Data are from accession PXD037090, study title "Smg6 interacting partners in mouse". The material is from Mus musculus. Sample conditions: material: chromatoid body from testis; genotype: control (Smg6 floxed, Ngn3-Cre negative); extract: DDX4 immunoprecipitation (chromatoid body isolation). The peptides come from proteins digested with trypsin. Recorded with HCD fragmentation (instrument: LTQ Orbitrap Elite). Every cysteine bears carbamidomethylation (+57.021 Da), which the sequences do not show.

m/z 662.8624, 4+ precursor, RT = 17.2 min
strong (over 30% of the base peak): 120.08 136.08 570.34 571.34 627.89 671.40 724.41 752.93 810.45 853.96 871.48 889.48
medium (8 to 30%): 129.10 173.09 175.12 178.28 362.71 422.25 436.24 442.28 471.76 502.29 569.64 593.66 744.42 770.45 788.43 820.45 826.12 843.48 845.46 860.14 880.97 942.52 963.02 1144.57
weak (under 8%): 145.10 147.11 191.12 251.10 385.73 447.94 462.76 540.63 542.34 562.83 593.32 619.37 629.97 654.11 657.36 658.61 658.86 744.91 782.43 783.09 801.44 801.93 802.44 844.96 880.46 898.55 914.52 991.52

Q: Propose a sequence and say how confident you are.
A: ATLRQPGFASDYSISRKPNSALLR, 0.99

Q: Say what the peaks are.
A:
ion	m/z
immonium F	120.08
immonium Y	136.08
a2	145.10
b2	173.09
y1	175.12
int. YS	251.10
b7++	362.71
y7++	385.73
b8++	436.24
b4	442.28
y12+++	447.94
b9-H2O++	462.76
b9++	471.76
y13+++	502.29
y14+++	540.63
a5	542.34
y10-NH3++	562.83
y15+++	569.64
b5	570.34
y10++	571.34
y16+++	593.32
y16+++ iso1	593.66
y11-NH3++	619.37
y11++	627.89
y12++	671.40
b7	724.41
y13-NH3++	744.42
y13++	752.93
y7	770.45
y21+++	788.43
y14-H2O++	801.44
y14-NH3++	801.93
y14-NH3++ iso1	802.44
y14++	810.45
y22+++	826.12
a8	843.48
y15-H2O++	844.96
y15++	853.96
b8	871.48
y16-NH3++	880.97
y16++	889.48
y8	898.55
a9	914.52
b9	942.52
y17++	963.02
y18++	991.52
b11	1144.57

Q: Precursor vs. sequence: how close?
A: Calc. m/z 662.8621, error +0.4 ppm.

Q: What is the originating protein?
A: Tudor domain-containing protein 7 (Tdrd7, Q8K1H1), residues 121 to 144.

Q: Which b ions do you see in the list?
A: b2, b4, b5, b7, b8, b9 and b11.